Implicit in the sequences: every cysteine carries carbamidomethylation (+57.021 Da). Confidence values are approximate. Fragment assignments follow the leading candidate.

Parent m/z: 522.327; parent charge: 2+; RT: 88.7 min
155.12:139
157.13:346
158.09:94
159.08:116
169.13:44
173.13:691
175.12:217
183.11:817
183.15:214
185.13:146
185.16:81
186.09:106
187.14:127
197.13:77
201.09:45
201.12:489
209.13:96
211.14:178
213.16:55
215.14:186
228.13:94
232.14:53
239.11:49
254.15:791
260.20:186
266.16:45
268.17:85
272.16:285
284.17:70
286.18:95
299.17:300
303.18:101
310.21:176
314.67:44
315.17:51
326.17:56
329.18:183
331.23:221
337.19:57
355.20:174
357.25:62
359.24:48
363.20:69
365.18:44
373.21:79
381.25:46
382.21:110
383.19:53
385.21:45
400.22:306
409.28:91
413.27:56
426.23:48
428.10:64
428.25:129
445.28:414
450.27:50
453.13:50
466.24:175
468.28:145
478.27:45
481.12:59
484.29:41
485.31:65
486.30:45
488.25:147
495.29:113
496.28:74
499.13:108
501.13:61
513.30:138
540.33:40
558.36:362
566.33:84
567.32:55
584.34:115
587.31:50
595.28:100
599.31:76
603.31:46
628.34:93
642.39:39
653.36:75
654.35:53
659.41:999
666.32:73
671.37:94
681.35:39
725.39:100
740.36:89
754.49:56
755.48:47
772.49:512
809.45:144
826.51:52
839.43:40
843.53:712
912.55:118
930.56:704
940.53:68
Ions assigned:
mz,ion
260.20,y2
331.23,y3
445.28,y4
558.36,y5
659.41,y6
772.49,y7
843.53,y8
930.56,y9
201.12,b2
272.16,b3
486.30,b5
428.25,y4-NH3
754.49,y7-H2O
826.51,y8-NH3
413.27,y8-H2O^2
912.55,y9-H2O
183.11,b2-H2O
254.15,b3-H2O
468.28,b5-H2O
173.13,a2
157.13,int. AL-CO
158.09,int. NA-CO
159.08,int. SA
185.13,int. AL
186.09,int. NA
187.14,int. LT-CO
197.13,int. LT-H2O
215.14,int. LT
228.13,int. LN
268.17,int. ALT-H2O
286.18,int. ALT
299.17,int. LNA
329.18,int. TLN
373.21,int. SALT
400.22,int. TLNA
Likeliest peptide: LSALTLNALK
Confidence: 99%
Bond coverage: 8 of 9
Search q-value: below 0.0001
From protein: Acetyl-CoA acyltransferase/thiolase (SPO2918, Q5LPD0)
Position in protein: 31-40
Neutral mass: 1042.639 Da
Order not shown by the fragments: L9-K10
Probable co-eluting peptide: SGAPIVVMPLDVTHK/3 at m/z 521.96, with y2 284.17, b5 426.23, y4 484.29, y5 599.31, y7 809.45

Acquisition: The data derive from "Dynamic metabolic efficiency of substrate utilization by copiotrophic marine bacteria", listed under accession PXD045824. Species in the dataset: Alteromonas macleodii and Ruegeria pomeroyi DSS-3. Recorded for this sample: strain: DSS-3; material: cells; medium: glucose + acetate. Proteins were proteolysed with trypsin. Acquisition instrument: Orbitrap Fusion.